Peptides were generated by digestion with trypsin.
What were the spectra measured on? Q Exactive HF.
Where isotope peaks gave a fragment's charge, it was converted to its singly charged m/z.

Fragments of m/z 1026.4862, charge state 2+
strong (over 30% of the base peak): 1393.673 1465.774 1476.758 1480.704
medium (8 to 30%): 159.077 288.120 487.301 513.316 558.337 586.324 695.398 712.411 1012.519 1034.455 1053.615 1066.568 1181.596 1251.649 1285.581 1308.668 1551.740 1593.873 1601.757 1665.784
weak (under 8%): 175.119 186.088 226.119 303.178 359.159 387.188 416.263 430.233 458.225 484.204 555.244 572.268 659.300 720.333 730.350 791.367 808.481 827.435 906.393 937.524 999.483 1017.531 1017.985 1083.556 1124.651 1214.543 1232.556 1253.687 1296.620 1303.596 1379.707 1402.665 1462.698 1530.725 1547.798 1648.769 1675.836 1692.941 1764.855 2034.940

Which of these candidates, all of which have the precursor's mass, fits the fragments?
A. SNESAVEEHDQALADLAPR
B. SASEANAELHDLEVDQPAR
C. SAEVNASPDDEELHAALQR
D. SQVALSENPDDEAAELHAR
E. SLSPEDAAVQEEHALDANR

SAEVNASPDDEELHAALQR, labeled C.

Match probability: 0.99
Labelled peaks: 159.077 [b2], 175.119 [y1], 186.088 [int. NA], 288.120 [b3], 303.178 [y2], 387.188 [b4], 416.263 [y3], 484.204 [b5-NH3], 487.301 [y4], 555.244 [b6-NH3], 558.337 [y5], 572.268 [b6], 659.300 [b7], 695.398 [y6], 808.481 [y7], 937.524 [y8], 1066.568 [y9], 1181.596 [y10], 1296.620 [y11], 1393.673 [y12], 1462.698 [y13-H2O], 1480.704 [y13], 1551.740 [y14], 1648.769 [y15-NH3], 1665.784 [y15], 1764.855 [y16]